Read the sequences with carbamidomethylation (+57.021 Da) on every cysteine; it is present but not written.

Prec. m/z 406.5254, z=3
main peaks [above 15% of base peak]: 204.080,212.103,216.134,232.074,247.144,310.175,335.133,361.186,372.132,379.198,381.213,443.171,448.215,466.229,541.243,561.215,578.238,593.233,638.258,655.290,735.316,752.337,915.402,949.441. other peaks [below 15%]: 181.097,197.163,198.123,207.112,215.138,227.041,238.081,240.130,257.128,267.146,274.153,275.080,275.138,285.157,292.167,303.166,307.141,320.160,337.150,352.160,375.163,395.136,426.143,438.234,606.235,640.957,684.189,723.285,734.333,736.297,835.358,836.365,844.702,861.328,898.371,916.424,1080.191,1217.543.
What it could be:
1) SSKYPNCAYK - secure, 98%
Mass error: -0.2 ppm
Cleavages seen: 6 of 9
Organism: Bos taurus
Peptide ends: one end was not made by the enzyme
Assigned peaks: internal SK-H2O at 198.123, internal CA-CO at 204.080, internal PN at 212.103, internal SK at 216.134, internal CA at 232.074, internal NC at 275.080, b3-H2O at 285.157, y2-H2O at 292.167, b3 at 303.166, y2 at 310.175, internal SKY-H2O at 361.186, internal PNC at 372.132, internal YPN at 375.163, internal SKY at 379.198, y3 at 381.213, internal CAY at 395.136, a4 at 438.234, internal PNCA at 443.171, b4-H2O at 448.215, b4 at 466.229, y4 at 541.243, internal PNCAY at 606.235, y5-NH3 at 638.258, y5 at 655.290, y6-NH3 at 735.316, y6 at 752.337, y7-NH3 at 898.371, y7 at 915.402

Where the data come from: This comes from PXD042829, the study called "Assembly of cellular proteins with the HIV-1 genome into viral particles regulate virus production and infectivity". The sample was sourced from Homo sapiens. Experimental condition: strain: SupT1; material: virion RNA interactome capture eluate (oligo(dT) capture of purified viral particles). Enzyme: trypsin. What were the spectra measured on? Q Exactive. Where isotope peaks gave a fragment's charge, it was converted to its singly charged m/z.